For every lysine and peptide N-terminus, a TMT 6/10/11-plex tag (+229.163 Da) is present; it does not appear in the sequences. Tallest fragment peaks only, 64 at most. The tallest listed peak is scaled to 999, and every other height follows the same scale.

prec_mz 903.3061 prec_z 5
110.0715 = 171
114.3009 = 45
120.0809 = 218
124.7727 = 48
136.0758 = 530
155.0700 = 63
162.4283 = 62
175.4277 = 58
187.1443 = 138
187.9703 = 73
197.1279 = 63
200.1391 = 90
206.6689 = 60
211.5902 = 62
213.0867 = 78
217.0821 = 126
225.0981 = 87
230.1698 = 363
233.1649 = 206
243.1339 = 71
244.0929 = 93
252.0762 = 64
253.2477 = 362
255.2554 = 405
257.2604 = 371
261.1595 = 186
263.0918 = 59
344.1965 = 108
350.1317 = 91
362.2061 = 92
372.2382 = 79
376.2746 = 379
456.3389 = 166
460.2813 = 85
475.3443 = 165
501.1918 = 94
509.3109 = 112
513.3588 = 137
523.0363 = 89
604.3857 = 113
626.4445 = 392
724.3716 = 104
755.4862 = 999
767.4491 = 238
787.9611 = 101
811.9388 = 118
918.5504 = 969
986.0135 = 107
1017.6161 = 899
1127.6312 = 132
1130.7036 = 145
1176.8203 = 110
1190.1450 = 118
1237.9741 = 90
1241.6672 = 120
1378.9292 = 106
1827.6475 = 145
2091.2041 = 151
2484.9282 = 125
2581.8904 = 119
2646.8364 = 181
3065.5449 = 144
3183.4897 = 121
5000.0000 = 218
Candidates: {"LIGLEYVISENLFLTLPDEEKPLWHSHLYEVK": "90%"}
Modified residues: only the fixed ones | Theoretical neutral mass: 4511.4965 Da | Precursor mass error: -0.5 ppm | Backbone bonds with an ion: 11 of 31 | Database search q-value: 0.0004 | Source protein: Oil body-associated protein 1A (KIW84_052913, A0A9D4WRN6) | Order taken from the database: L1-I2, S9-L28
Labelled peaks: imm. H at 110.07, imm. F at 120.08, imm. Y at 136.08, internal PD at 213.09, internal SE at 217.08, internal HS at 225.10, tag ion at 230.17, internal LF-CO at 233.16, internal LE at 243.13, internal EN at 244.09, internal LF at 261.16, internal FLT-H2O at 344.20, internal FLT at 362.21, y1+ at 376.27, b2+ at 456.34, y2+ at 475.34, b3+ at 513.36, y3+ at 604.39, b4+ at 626.44, b5+ at 755.49, y4+ at 767.45, b6+ at 918.55, b7+ at 1017.62, b8+ at 1130.70

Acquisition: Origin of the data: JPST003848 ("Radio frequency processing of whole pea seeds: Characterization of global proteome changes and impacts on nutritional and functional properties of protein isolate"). Biological source: Lathyrus oleraceus subsp. oleraceus. The sample: material: seed protein isolate. Proteins were proteolysed with trypsin. MS/MS acquired on Q Exactive.